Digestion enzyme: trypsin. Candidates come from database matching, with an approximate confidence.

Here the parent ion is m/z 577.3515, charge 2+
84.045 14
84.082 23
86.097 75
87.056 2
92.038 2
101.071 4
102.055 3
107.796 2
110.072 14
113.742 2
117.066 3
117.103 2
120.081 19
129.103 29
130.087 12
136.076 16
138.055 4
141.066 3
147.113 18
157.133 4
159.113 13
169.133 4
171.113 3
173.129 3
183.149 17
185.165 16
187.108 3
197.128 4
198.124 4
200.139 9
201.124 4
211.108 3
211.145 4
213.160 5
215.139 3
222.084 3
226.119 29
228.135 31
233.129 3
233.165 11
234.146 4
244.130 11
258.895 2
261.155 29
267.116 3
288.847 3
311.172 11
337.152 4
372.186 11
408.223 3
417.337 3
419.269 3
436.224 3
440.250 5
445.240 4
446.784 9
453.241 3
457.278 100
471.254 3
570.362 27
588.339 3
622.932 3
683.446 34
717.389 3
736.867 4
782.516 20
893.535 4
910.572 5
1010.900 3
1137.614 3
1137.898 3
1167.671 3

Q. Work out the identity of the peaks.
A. imm Q-NH3 at 84.05 | imm K-NH3 at 84.08 | imm L/I at 86.10 | imm N at 87.06 | imm Q at 101.07 | a2 at 117.07 | y1-H2O at 129.10 | y1-NH3 at 130.09 | y1 at 147.11 | internal SV-CO at 159.11 | internal PV-CO at 169.13 | internal LP-CO at 183.15 | internal VL-CO at 185.17 | internal SV at 187.11 | internal PV at 197.13 | internal VQ-CO at 200.14 | internal LP at 211.15 | internal VL at 213.16 | b3-H2O at 226.12 | internal VQ at 228.14 | b3 at 244.13 | y2 at 261.16 | internal PVN at 311.17 | b4 at 372.19 | y4-NH3 at 440.25 | b5-H2O at 453.24 | y4 at 457.28 | b5 at 471.25 | y5 at 570.36 | y6 at 683.45 | y7 at 782.52 | y8 at 910.57

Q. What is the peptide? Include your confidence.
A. {"GSVQVLLPVNK": "99%"}

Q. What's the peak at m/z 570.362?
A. It is y5 at m/z 570.362: the last 5 residues (LPVNK), charge 1+.